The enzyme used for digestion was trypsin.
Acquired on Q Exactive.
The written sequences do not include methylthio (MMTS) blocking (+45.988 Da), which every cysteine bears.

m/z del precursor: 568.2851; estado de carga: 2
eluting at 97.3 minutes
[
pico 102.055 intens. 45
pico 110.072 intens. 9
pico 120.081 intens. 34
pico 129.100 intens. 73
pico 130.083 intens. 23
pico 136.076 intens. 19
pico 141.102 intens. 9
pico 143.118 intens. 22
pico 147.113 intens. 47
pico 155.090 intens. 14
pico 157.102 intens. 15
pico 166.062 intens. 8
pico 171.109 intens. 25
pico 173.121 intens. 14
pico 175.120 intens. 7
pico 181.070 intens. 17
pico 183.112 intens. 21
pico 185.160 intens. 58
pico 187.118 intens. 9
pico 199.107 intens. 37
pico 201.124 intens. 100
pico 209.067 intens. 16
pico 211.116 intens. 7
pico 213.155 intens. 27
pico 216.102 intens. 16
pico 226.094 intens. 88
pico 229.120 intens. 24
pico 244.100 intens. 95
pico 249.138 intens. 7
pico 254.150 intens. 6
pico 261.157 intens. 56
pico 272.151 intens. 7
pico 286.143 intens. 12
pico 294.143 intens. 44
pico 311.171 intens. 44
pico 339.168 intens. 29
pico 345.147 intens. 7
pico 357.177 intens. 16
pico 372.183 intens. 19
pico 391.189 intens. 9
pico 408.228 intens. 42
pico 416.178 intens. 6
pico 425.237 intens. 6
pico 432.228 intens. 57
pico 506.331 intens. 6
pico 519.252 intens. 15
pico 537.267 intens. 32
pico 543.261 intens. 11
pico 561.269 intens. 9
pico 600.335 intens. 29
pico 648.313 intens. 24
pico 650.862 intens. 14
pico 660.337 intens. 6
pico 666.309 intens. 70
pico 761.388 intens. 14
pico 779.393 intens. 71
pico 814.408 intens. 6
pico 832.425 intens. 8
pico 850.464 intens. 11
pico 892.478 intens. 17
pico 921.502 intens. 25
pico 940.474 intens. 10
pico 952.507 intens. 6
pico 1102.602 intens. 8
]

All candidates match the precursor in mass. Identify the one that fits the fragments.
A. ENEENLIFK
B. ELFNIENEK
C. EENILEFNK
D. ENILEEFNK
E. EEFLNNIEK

Choice D, ENILEEFNK.

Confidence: 99%
Fragment matches: y6 = 779.393, y5 = 666.309, y2 = 261.157, y1 = 147.113, a1 = 102.055, y3 = 408.228, immonium F = 120.081, y4 = 537.267, b3-H2O = 339.168, y7 = 892.478, b3 = 357.177, y4-H2O = 519.252, y6-H2O = 761.388